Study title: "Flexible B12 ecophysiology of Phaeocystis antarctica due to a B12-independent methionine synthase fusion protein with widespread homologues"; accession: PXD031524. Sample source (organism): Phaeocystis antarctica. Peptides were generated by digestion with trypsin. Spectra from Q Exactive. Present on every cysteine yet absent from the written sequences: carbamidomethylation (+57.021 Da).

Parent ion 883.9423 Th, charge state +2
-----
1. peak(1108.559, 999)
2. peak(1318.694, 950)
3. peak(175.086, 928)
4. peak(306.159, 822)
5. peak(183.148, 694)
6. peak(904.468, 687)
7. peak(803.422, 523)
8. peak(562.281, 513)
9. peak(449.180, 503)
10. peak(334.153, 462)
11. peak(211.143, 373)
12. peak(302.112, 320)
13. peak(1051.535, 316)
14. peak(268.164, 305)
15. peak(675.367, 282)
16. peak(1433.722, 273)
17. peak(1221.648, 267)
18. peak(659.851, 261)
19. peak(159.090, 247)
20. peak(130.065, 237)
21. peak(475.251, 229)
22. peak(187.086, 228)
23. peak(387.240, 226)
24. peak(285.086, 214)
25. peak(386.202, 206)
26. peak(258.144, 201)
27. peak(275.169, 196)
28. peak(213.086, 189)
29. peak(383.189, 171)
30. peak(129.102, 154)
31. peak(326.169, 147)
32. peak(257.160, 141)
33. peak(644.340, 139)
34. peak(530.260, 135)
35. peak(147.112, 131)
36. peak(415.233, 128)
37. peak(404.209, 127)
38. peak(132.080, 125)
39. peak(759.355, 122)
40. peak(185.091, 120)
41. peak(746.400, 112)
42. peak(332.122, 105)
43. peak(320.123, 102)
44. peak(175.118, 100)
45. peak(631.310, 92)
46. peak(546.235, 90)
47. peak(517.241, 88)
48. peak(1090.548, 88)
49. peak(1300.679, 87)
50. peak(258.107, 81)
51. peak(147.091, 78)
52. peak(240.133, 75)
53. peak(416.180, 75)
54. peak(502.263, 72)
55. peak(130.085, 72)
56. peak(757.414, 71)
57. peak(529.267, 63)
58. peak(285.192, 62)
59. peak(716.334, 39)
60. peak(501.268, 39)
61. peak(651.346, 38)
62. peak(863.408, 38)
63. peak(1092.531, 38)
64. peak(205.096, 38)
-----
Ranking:
#1 FWDPLGFTGALSAEQK, 99%
Mods: none
Elemental formula: C83H119N19O24
Precursor mass error: +1.4 ppm
Explained intensity: 77%
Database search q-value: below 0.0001
Protein: Uncharacterized protein (PANT1444_LOCUS8826, A0A7S0HJ62)
Protein positions: 158-173
Species: Phaeocystis antarctica
Ion assignments:
-----
1. peak(1108.559, 999) y11
2. peak(1318.694, 950) y13
3. peak(175.086, 928) ?
4. peak(306.159, 822) a2
5. peak(183.148, 694) internal PL-28
6. peak(904.468, 687) y9
7. peak(803.422, 523) y8
8. peak(562.281, 513) y5
9. peak(449.180, 503) b3
10. peak(334.153, 462) b2
11. peak(211.143, 373) internal PL
12. peak(302.112, 320) internal WD
13. peak(1051.535, 316) y10
14. peak(268.164, 305) internal PLG
15. peak(675.367, 282) y6
16. peak(1433.722, 273) y14
17. peak(1221.648, 267) y12
18. peak(659.851, 261) y13^2
19. peak(159.090, 247) imm W
20. peak(130.065, 237) ?
21. peak(475.251, 229) y4
22. peak(187.086, 228) ?
23. peak(387.240, 226) ?
24. peak(285.086, 214) ?
25. peak(386.202, 206) y3-18
26. peak(258.144, 201) y2-17
27. peak(275.169, 196) y2
28. peak(213.086, 189) internal DP
29. peak(383.189, 171) internal DPLG
30. peak(129.102, 154) y1-18
31. peak(326.169, 147) internal DPL
32. peak(257.160, 141) y2-18
33. peak(644.340, 139) ?
34. peak(530.260, 135) ?
35. peak(147.112, 131) y1
36. peak(415.233, 128) internal PLGF
37. peak(404.209, 127) y3
38. peak(132.080, 125) ?
39. peak(759.355, 122) ?
40. peak(185.091, 120) internal DP-28
41. peak(746.400, 112) y7
42. peak(332.122, 105) ?
43. peak(320.123, 102) ?
44. peak(175.118, 100) ?
45. peak(631.310, 92) ?
46. peak(546.235, 90) b4
47. peak(517.241, 88) ?
48. peak(1090.548, 88) y11-18
49. peak(1300.679, 87) y13-18
50. peak(258.107, 81) internal EQ
51. peak(147.091, 78) ?
52. peak(240.133, 75) ?
53. peak(416.180, 75) ?
54. peak(502.263, 72) ?
55. peak(130.085, 72) y1-17
56. peak(757.414, 71) ?
57. peak(529.267, 63) ?
58. peak(285.192, 62) ?
59. peak(716.334, 39) b6
60. peak(501.268, 39) ?
61. peak(651.346, 38) ?
62. peak(863.408, 38) b7
63. peak(1092.531, 38) ?
64. peak(205.096, 38) internal GF
-----